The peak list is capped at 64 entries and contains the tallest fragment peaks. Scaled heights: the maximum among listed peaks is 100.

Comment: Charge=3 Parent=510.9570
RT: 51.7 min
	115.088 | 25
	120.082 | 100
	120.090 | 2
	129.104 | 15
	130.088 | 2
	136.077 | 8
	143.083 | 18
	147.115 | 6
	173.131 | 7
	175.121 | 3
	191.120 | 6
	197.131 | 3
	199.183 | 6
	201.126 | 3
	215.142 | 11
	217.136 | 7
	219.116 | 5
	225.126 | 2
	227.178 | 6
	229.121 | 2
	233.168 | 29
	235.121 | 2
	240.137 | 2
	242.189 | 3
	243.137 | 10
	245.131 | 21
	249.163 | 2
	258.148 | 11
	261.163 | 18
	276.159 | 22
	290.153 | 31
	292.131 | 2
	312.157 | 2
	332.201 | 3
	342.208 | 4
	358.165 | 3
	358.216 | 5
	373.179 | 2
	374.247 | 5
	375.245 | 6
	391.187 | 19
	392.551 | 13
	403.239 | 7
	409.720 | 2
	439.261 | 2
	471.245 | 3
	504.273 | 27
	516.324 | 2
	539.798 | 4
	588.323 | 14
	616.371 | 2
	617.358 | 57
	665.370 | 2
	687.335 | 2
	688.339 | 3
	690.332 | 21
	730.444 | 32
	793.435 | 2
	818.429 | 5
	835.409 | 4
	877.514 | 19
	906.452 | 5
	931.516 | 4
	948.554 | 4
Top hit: ELIPFIKPGMTER, probability 99%
Formula: C70H115N17O19S; Calculated monoisotopic mass: 1529.8276 Da; Matched intensity: 29%; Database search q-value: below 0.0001; Neutral mass: 1529.849 Da; Order taken from the database: E1-L2, P8-E12
Fragment matches: 120.08: imm F; 175.12: y1; 215.14: a2; 225.13: b2-18; 243.14: b2; 358.22: internal IPF; 392.55: y10(3+); 409.72: y7(2+); 539.80: y9(2+); 588.32: y10(2+); 690.33: y6; 818.43: y7; 931.52: y8
Likely interfering peptide: AAFLIIDEK/2 at m/z 510.30, with 143.08: b2; 147.12: y1; 276.16: y2; 290.15: b3; 391.19: y3; 403.24: b4; 504.27: y4; 516.32: b5; 617.36: y5; 730.44: y6; 877.51: y7; 948.55: y8

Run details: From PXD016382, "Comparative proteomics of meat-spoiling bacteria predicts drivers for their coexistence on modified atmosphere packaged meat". Sample conditions: material: bacterial cells; medium: meat simulation medium; time: exponential growth phase. Proteins were cut into peptides with trypsin. The mass spectrometer used was Q Exactive HF-X, with HCD as the fragmentation method.